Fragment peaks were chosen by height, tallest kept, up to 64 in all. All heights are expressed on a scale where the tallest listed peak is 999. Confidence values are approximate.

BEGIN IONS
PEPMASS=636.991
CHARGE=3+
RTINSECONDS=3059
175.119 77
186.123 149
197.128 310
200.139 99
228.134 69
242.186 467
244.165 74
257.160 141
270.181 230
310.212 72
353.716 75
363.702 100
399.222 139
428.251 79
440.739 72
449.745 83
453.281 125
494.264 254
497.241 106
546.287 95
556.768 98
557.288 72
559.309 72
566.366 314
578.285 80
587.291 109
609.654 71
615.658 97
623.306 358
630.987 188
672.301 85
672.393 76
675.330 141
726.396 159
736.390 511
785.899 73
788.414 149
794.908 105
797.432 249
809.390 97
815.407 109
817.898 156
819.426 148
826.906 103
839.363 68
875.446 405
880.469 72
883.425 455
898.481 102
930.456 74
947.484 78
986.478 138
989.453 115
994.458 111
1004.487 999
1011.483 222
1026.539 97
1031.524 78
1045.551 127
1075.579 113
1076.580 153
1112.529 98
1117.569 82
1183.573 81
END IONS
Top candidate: AGKPVIC(+57.02)ATQM(+15.99)LESM(+15.99)IK
Confidence: 0.99
Could also be: none close
Formula: C80H141N21O26S3
Monoisotopic mass: 1907.9519 Da
Share of listed intensity explained: 62%
Bond coverage: 10 of 16
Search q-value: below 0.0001
Source protein: Pyruvate kinase PKM (PKM, P14618)
Position in protein: 320-336
Organism: Homo sapiens
Precursor neutral mass: 1907.951 Da
Order not shown by the fragments: A1-K3, P4-V5, S14-K17
Peak assignments: int GK = 186.123; int PV = 197.128; y2-H2O = 242.186; b3 = 257.160; int PVI = 310.212; b7++ = 363.702; b8++ = 399.222; b9-H2O++ = 440.739; b9++ = 449.745; b5 = 453.281; y4 = 494.264; y8-H2O++ = 497.241; y9++ = 556.768; y5-CH4SO = 559.309; b6 = 566.366; b11-H2O++ = 578.285; b11++ = 587.291; precursor-CH4SO+++ = 615.658; y5 = 623.306; precursor-H2O+++ = 630.987; y11++ = 672.301; y6-CH4SO = 672.393; b7 = 726.396; y6 = 736.390; y14-CH4SO++ = 794.908; b8 = 797.432; y14-H2O++ = 817.898; y7-CH4SO = 819.426; y14++ = 826.906; b9-H2O = 880.469; y7 = 883.425; b9 = 898.481; y8-CH4SO = 947.484; y8-NH3 = 994.458; y8 = 1011.483; b10 = 1026.539; y9 = 1112.529; y10 = 1183.573

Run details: In terms of species, the sample is from Homo sapiens. Proteolysis was carried out with trypsin. MS2 spectra: HCD, acquired on Orbitrap Fusion Lumos.